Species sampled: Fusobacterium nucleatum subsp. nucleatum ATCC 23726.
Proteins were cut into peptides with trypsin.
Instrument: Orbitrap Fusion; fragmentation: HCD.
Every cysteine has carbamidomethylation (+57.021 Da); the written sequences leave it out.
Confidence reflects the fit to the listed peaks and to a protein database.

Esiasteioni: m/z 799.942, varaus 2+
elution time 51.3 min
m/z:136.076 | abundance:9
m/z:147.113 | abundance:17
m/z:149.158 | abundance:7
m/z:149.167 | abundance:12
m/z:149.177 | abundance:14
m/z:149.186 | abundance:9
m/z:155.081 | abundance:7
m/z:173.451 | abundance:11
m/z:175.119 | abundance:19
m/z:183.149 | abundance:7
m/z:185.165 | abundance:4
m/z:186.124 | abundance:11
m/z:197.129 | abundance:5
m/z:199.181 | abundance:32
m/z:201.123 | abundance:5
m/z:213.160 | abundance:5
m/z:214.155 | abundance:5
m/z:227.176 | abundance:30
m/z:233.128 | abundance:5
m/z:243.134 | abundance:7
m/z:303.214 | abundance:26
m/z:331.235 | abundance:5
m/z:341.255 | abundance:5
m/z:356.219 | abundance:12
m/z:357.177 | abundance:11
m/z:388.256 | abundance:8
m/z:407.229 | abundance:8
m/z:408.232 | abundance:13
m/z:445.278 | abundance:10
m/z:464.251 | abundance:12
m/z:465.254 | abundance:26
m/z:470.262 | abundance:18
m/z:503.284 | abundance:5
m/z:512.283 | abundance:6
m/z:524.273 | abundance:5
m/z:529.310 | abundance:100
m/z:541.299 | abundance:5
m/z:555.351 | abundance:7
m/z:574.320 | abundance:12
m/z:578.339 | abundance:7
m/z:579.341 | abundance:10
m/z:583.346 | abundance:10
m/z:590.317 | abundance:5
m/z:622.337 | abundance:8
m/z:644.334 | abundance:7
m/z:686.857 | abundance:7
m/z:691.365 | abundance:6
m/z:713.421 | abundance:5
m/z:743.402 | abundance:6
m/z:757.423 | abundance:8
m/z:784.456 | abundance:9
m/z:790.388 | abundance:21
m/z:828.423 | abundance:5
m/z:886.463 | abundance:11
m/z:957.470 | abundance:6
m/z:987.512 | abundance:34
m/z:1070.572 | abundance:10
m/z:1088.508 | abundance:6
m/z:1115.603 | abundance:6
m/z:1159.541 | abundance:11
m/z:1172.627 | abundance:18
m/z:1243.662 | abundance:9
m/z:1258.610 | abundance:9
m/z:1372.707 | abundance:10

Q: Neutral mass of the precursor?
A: 1597.869 Da, calculated as (m/z − 1.00728) × 2.

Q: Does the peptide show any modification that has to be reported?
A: The answer is no.

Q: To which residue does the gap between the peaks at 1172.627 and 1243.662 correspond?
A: Spacing 71.035 -> alanine (A), residue mass 71.037.

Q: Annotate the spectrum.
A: 175.12 -> y1 | 303.21 -> y2 | 529.31 -> y4 | 644.33 -> y5 | 757.42 -> y6 | 886.46 -> y7 | 987.51 -> y8 | 1115.60 -> y9 | 1172.63 -> y10 | 1243.66 -> y11 | 622.34 -> y11²⁺ | 1372.71 -> y12 | 686.86 -> y12²⁺ | 743.40 -> y13²⁺ | 227.18 -> b2 | 356.22 -> b3 | 713.42 -> b7 | 1070.57 -> b10 | 512.28 -> y4-NH3 | 199.18 -> a2 | 186.12 -> GK internal | 243.13 -> LE internal

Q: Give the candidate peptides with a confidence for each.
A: LLEAGKTELDPEKR, 99%

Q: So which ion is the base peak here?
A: mz=529.310; ion=y4; description=the last 4 residues (PEKR), charge 1+

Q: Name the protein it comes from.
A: ABC transporter, substrate-binding protein, family 5 (oppA3, D5RBV3), residues 445 to 458.